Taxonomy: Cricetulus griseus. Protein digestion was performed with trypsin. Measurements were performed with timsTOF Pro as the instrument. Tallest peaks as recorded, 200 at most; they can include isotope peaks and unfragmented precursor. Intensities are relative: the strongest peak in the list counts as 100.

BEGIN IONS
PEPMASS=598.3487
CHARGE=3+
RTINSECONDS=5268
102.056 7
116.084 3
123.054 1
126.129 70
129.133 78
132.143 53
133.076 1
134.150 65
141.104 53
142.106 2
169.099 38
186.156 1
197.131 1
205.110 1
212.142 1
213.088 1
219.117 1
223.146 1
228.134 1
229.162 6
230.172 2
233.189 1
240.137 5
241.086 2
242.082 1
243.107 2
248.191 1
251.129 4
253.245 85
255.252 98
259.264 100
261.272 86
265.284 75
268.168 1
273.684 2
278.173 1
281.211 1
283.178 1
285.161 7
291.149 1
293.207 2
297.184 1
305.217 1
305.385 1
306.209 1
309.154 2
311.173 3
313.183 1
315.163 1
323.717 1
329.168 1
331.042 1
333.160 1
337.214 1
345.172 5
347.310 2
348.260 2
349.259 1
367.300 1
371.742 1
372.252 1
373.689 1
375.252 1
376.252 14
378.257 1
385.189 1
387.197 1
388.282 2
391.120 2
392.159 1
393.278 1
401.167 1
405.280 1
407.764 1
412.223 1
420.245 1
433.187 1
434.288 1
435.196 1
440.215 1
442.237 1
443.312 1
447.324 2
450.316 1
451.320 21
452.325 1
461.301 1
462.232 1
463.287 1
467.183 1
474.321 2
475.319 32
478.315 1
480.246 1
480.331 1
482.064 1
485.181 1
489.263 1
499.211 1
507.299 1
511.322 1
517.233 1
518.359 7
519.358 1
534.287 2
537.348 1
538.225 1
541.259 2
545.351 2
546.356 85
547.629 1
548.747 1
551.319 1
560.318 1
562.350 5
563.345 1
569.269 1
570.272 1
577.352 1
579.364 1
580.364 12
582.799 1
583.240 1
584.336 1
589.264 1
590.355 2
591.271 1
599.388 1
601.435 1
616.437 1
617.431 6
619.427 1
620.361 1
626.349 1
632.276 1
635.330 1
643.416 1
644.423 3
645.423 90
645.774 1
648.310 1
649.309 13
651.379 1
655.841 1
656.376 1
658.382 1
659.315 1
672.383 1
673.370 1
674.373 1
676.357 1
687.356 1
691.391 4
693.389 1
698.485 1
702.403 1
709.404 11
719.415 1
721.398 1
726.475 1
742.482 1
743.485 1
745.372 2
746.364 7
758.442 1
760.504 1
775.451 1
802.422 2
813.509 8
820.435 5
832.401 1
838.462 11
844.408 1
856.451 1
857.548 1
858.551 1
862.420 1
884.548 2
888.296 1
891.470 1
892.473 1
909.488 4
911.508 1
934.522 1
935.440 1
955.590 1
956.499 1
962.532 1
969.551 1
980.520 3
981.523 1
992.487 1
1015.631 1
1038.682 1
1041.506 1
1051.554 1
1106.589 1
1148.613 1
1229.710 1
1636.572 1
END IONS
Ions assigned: 645.42 [b4], 546.36 [b3], 129.13 [reporter], 126.13 [reporter], 134.15 [reporter], 132.14 [reporter], 475.32 [b2], 451.32 [y1], 376.25 [b1], 580.36 [y2], 709.40 [y3], 813.51 [b6], 518.36 [a3], 102.06 [immonium E], 617.43 [a4], 820.44 [y4-H2O], 562.35 [y2-H2O], 909.49 [y5], 691.39 [y3-H2O], 311.17 [internal PAAA], 980.52 [y6], 447.32 [a2], 348.26 [a1], 884.55 [b7], 563.35 [y2-NH3], 440.22 [internal PAAAE], 981.52 [y6 isotope], 1148.61 [y8], 519.36 [a3 isotope], 401.17 [internal AAEE], 1051.55 [y7], 955.59 [b8], 434.29 [y1-NH3], 742.48 [b5], 743.49 [b5 isotope], 891.47 [y5-H2O], 452.33 [y1 isotope], 892.47 [y5-H2O isotope]
Putative peptide: [TMTpro]-AVAVPAAAEEEK[TMTpro]
Posterior probability: 99%
Theoretical neutral mass: 1792.0228 Da | Error: +0.8 ppm | Explained intensity: 46% | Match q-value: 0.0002 | Protein: Large neutral amino acids transporter small subunit 1 isoform X1 (Slc7a5, A0A8C2MQ76) | Protein positions: 10-21 | Taxon: Cricetulus griseus | Order taken from the database: none